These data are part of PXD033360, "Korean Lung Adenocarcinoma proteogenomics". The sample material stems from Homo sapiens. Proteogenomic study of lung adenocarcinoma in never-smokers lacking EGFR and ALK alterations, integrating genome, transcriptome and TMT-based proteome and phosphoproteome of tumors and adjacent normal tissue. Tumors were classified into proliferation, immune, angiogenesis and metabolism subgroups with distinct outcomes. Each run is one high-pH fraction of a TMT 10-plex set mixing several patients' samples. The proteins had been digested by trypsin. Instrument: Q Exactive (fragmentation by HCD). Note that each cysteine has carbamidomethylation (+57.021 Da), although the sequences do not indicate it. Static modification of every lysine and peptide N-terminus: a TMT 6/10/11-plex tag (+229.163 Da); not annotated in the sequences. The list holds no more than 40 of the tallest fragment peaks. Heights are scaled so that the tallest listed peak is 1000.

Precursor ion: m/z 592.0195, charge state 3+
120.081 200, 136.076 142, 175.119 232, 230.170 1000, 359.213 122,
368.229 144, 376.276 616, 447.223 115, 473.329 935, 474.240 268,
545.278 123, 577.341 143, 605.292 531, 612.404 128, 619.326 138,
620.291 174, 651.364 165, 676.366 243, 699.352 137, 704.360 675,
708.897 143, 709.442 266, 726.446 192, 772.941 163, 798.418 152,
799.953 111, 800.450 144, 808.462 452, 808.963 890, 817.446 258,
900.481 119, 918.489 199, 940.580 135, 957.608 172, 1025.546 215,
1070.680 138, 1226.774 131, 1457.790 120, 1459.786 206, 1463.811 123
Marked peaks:
y1: 376.276
y2: 473.329
y6: 957.608
y7: 1070.680
y9: 1226.774
b2: 447.223
b4: 605.292
b5: 704.360
b6: 817.446
b7: 918.489
b10++: 651.364
y3-NH3: 612.404
y4-NH3: 726.446
y6-NH3: 940.580
b7-H2O: 900.481
a5: 676.366
tag ion: 230.170
Candidate: GCTGVITLNRPK (secure, 99%)
Modified residues: only the fixed ones; Theoretical neutral mass: 1773.0337 Da; Precursor mass error: +1.7 ppm; Bonds covered: 8 of 11; Protein: 3-hydroxyisobutyryl-CoA hydrolase, mitochondrial (HIBCH, Q6NVY1); Location: 44-55; Species: Homo sapiens; Neutral mass: 1773.037 Da; Order not fixed by the main ion series: G1-C2, L8-R10